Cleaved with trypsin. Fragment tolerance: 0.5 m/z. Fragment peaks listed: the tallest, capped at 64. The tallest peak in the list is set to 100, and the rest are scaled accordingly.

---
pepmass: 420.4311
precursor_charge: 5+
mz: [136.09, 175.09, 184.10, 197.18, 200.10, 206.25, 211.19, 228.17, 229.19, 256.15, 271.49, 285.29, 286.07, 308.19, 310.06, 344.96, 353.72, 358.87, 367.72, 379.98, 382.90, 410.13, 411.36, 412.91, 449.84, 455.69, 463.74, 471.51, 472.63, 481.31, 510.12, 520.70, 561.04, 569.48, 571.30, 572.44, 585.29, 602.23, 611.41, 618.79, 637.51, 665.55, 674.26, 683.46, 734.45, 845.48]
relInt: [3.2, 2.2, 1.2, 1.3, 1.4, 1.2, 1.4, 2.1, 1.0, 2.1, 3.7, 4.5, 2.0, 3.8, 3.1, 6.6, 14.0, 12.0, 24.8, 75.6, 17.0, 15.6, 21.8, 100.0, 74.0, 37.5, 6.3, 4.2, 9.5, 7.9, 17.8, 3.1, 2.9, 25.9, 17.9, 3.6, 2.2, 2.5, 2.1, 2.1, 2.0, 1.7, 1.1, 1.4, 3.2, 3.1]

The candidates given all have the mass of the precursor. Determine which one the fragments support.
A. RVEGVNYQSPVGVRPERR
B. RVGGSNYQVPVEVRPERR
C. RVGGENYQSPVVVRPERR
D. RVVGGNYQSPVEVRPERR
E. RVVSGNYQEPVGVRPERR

RVGGSNYQVPVEVRPERR (B). Matches (b and y ions) = 5 for A, 17 for B, 3 for C, 9 for D and 3 for E.

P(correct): 99%
Ions assigned:
* 412.91 = y10³⁺
* 379.98 = y9³⁺
* 449.84 = y11-H2O³⁺
* 455.69 = y11³⁺
* 569.48 = y9²⁺
* 367.72 = b7²⁺
* 571.30 = b6
* 510.12 = y12³⁺
* 358.87 = b7-H2O²⁺
* 472.63 = b9-H2O²⁺ or b9-NH3²⁺
* 481.31 = b9²⁺
* 285.29 = a3
* 471.51 = y7²⁺
* 572.44 = b6 M+1
* 734.45 = b7
* 136.09 = imm(Y)
* 845.48 = b8-NH3
* 175.09 = y1
* 618.79 = y10²⁺
* 256.15 = b2
* 228.17 = a2